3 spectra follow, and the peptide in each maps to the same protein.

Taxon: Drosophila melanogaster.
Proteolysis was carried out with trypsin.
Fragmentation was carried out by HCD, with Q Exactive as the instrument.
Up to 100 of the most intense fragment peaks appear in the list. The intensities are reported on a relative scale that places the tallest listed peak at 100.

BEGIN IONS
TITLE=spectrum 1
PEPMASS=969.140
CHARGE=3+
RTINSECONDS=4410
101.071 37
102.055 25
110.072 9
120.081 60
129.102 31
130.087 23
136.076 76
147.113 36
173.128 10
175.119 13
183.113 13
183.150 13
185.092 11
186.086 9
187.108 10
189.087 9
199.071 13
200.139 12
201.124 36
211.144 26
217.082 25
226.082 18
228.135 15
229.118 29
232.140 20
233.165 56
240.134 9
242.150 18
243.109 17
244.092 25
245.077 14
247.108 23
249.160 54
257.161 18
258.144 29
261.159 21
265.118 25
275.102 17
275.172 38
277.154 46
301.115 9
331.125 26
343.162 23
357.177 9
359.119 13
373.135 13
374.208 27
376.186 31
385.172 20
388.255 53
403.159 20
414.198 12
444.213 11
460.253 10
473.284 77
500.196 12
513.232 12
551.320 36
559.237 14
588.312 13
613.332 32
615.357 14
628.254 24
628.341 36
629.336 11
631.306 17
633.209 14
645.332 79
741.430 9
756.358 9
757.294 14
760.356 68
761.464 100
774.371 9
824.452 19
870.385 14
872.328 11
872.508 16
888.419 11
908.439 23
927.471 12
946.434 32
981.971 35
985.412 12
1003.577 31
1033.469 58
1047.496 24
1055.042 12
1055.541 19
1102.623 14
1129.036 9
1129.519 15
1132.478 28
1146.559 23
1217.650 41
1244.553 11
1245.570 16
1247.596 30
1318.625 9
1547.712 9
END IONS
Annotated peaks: 147.113 y1; 275.172 y2; 388.255 y3; 551.320 y4; 761.464 y6; 1003.577 y8; 1102.623 y9; 1217.650 y10; 261.159 b2; 376.186 b3; 631.306 b6; 760.356 b7; 888.419 b8; 1132.478 b10; 1245.570 b11; 129.102 y1-H2O; 130.087 y1-NH3; 257.161 y2-H2O; 258.144 y2-NH3; 1129.036 y19-H2O(2+); 870.385 b8-H2O; 985.412 b9-H2O; 233.165 a2; 331.125 int SEN; 343.162 int NID; 357.177 int ENI; 373.135 int EQD; 374.208 int PLY; 385.172 int PSAE; 513.232 int PSAEQ; 628.254 int PSAEQD; 101.071 Q immonium; 102.055 E immonium; 120.081 F immonium; 136.076 Y immonium
Proposed peptide: FIDPSAEQDEISENIDVNQPLYLQK
P(correct): 99%
Next best: n/a

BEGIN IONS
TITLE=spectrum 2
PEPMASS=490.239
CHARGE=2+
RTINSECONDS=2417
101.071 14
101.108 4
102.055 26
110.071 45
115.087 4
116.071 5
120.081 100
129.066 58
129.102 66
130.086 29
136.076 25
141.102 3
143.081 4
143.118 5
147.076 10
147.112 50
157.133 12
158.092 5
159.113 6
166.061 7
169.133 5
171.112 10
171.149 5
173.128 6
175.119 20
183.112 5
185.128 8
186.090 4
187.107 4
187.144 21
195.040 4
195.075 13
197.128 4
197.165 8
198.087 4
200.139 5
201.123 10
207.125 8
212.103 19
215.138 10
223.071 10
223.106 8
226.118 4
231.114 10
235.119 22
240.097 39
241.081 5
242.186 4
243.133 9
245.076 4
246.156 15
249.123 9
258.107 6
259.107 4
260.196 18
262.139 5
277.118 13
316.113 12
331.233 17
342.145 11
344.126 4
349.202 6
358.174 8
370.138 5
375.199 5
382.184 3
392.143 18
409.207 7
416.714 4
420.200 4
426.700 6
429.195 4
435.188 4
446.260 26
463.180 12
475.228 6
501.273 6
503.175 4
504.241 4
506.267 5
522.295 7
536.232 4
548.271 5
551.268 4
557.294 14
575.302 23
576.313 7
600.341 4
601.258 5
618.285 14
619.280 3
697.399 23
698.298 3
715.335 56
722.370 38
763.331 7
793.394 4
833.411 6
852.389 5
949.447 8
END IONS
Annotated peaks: 147.112 y1; 260.196 y2; 331.233 y3; 446.260 y4; 575.302 y5; 722.370 y6; 258.107 b2; 129.102 y1-H2O; 130.086 y1-NH3; 242.186 y2-H2O; 557.294 y5-H2O; 416.714 y7-H2O(2+); 240.097 b2-H2O; 241.081 b2-NH3; 102.055 a1; 316.113 int EDA; 392.143 int FED; 429.195 int EDAL; 463.180 int FEDA; 101.071 Q immonium; 101.108 K immonium; 120.081 F immonium
Proposed peptide: EQFEDALK
P(correct): 99%
Next best: n/a

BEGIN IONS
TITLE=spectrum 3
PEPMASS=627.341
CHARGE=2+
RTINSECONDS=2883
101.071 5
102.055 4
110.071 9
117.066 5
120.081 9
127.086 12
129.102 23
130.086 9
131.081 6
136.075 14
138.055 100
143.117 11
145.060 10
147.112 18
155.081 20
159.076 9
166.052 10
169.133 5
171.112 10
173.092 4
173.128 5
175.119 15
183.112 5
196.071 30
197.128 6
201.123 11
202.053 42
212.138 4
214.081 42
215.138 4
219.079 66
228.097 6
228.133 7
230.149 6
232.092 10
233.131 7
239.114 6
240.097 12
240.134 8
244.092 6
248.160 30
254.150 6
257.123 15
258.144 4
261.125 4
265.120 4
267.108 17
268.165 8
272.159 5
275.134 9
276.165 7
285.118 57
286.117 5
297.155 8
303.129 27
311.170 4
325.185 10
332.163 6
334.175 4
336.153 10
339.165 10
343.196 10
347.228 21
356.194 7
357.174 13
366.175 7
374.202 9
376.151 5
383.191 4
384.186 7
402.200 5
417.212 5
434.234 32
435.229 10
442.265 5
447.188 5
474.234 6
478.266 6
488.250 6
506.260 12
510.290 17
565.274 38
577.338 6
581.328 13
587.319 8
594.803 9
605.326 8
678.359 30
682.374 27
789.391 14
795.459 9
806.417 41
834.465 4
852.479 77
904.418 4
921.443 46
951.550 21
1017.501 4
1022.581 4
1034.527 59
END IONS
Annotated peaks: 147.112 y1; 248.160 y2; 347.228 y3; 510.290 y4; 581.328 y5; 682.374 y6; 795.459 y7; 852.479 y8; 951.550 y9; 1022.581 y10; 145.060 b2; 232.092 b3; 303.129 b4; 402.200 b5; 129.102 y1-H2O; 130.086 y1-NH3; 230.149 y2-H2O; 834.465 y8-H2O; 214.081 b3-H2O; 285.118 b4-H2O; 384.186 b5-H2O; 117.066 a2; 275.134 a4; 374.202 a5; 228.133 int AVG; 240.134 int SAV-H2O; 254.150 int GLT-H2O; 258.144 int SAV; 272.159 int GLT; 334.175 int AYV; 336.153 int TAY; 343.196 int GLTA; 136.075 Y immonium
Proposed peptide: GSSAVGLTAYVTK
P(correct): 99%
Next best: n/a

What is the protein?
DNA replication licensing factor MCM4 (dpa, Q26454).

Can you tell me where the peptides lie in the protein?
FIDPSAEQDEISENIDVNQPLYLQK (175-199), GSSAVGLTAYVTK (539-551), EQFEDALK (840-847).

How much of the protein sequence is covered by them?
Sequence coverage is 5% (46 of 866 residues).